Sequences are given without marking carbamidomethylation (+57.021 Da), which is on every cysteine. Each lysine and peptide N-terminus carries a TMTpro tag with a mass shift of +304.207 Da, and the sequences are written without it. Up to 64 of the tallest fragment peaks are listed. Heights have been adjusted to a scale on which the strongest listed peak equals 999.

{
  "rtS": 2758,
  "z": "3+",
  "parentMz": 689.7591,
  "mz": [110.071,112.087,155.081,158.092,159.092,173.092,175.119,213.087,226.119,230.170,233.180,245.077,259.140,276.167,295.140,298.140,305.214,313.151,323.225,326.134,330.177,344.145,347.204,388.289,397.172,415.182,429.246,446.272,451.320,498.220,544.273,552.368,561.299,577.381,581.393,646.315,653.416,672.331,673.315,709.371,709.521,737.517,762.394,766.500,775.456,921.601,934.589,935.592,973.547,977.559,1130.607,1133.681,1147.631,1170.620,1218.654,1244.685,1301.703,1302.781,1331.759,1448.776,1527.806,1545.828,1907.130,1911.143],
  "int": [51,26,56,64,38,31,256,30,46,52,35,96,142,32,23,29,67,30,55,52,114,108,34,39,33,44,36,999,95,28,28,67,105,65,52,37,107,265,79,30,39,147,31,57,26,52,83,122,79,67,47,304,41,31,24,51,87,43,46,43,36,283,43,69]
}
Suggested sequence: KPSPDPALTTK (0.99)
Mods: only the fixed ones
Monoisotopic mass: 2066.2557 Da
Precursor error: -0.1 ppm
Explained intensity: 19%
Species: Rattus norvegicus
Precursor neutral mass: 2066.255 Da
Peak identities:
451.320  y1
552.368  y2
653.416  y3
766.500  y4
934.589  y6
737.517  b1
921.601  b3
1133.681  b5
709.521  a1
305.214  cleaved tag

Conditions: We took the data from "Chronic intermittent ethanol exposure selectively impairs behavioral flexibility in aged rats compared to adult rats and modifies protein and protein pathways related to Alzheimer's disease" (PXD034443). The origin of the sample is Rattus norvegicus. Experimental condition: material: hippocampus; time: aged (70 weeks old at start); tmt mix: ethanol gavage and water gavage rats; fraction: 12. Proteins were digested with trypsin. These spectra were measured on Q Exactive HF.